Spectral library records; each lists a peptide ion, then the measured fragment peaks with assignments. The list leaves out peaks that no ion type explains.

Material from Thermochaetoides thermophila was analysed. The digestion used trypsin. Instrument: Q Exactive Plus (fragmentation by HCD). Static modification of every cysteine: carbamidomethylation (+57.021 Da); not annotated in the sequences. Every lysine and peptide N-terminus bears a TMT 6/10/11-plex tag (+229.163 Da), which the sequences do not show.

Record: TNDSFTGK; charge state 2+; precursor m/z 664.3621
230.169 999 tag ion
303.222 104 a1
331.217 327 b1
376.274 231 y1
433.296 252 y2
445.260 95 b2
534.343 274 y3
560.286 846 b3
647.317 176 b4
655.358 359 precursor-H2O 2+
655.855 413 precursor-NH3 2+
681.410 132 y4
766.394 59 a5
768.444 948 y5
794.385 165 b5
867.440 53 a6
883.469 108 y6
895.434 140 b6
952.451 80 b7
980.485 63 y7-NH3
997.514 322 y7
How sure: 99%

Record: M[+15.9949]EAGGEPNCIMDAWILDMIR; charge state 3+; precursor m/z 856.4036
102.055 104 Imm-E
159.091 175 Imm-W
175.118 182 y1
230.169 503 tag ion
372.132 143 int(PNC)
419.242 194 y3
534.270 134 y4
647.352 210 y5
691.327 222 b5
756.370 196 b6-CH4SO
760.440 183 y6
820.368 999 b6
946.519 361 y7
1017.550 384 y8
1031.459 149 b8
1132.578 338 y9
1191.499 123 b9
1263.617 435 y10
How sure: 99%

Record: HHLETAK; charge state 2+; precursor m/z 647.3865
110.071 120 Imm-H
230.169 644 tag ion
339.233 193 a1
367.228 712 b1
376.276 215 y1
447.312 213 y2
464.274 100 y6 2+
476.292 150 a2
504.286 436 b2
548.358 285 y3
617.371 154 b3
638.380 149 precursor-H2O 2+
677.401 586 y4
746.415 237 b4
790.485 718 y5
829.447 57 b5-H2O
847.462 96 b5
918.495 87 b6
927.544 999 y6
How sure: 99%

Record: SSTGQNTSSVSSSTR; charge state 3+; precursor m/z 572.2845
101.071 153 Imm-Q
175.118 204 y1
230.169 146 tag ion
450.230 215 y4
487.270 204 b3-H2O
505.280 355 b3
537.261 936 y5
562.302 298 b4
636.328 480 y6
662.363 182 a5
690.360 643 b5
723.360 793 y7
792.386 99 y8-H2O
804.405 341 b6
810.393 999 y8
1008.461 100 y10-NH3
1025.489 122 y10
1061.504 111 b9-H2O
How sure: 99%

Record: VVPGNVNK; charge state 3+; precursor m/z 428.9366
230.170 726 tag ion
269.124 116 int(PGN)
301.243 123 a1
329.238 467 b1
376.275 739 y1
400.311 102 a2
473.291 182 y2-NH3
490.318 999 y2
582.380 487 b4
589.385 122 y3
668.429 200 a5
696.423 705 b5
743.424 46 y5-NH3
How sure: 98%

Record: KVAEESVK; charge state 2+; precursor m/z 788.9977
230.170 999 tag ion
376.275 820 y1
475.343 184 y2
508.313 41 b5 2+
551.828 112 b6 2+
559.433 152 a1
562.375 479 y3
587.427 761 b1
601.364 65 b7 2+
658.501 102 a2
686.496 373 b2
691.418 295 y4
757.533 226 b3
779.994 471 precursor-H2O 2+
820.461 206 y5
858.581 73 a4
886.576 374 b4
891.498 525 y6
987.622 85 a5
990.566 588 y7
1015.618 448 b5
1074.651 48 a6
1084.641 43 b6-H2O
1102.649 315 b6
1173.723 120 a7
1183.711 66 b7-H2O
1201.718 367 b7
How sure: 99%